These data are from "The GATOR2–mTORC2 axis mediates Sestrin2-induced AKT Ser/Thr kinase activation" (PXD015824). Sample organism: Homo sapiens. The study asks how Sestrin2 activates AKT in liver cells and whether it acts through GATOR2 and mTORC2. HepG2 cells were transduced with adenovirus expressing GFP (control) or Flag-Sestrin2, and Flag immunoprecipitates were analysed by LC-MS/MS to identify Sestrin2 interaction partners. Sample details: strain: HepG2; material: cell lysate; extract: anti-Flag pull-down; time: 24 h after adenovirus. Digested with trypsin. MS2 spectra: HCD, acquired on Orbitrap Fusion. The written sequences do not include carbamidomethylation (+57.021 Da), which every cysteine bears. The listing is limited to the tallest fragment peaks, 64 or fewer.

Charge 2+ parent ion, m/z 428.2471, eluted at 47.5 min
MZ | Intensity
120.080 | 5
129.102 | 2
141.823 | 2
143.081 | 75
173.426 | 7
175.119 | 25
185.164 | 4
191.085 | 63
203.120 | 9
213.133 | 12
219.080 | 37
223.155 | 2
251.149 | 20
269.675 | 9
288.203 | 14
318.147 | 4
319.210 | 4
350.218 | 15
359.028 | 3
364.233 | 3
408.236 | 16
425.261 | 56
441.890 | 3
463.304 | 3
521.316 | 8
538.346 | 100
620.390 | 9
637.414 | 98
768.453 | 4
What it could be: {"SMVLHLR": 0.99}
Modified residues: none
Calculated mass: 854.4796 Da
Intensity explained: 80%
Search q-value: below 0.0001
Protein match: Protein Daple (CCDC88C, Q9P219)
Protein's organism: Homo sapiens
Order not fixed by the main ion series: none
Peaks accounted for: y4 538.346, y5 637.414, a2 191.085, y3 425.261, b2 219.080, y1 175.119, LH internal 251.149, y3-NH3 408.236, VLH internal 350.218, y2 288.203, y4(2+) 269.675, y5-NH3 620.390, y4-NH3 521.316, y6 768.453, y5(2+) 319.210, b3 318.147, LHL internal 364.233, VLHL internal 463.304, LH-CO internal 223.155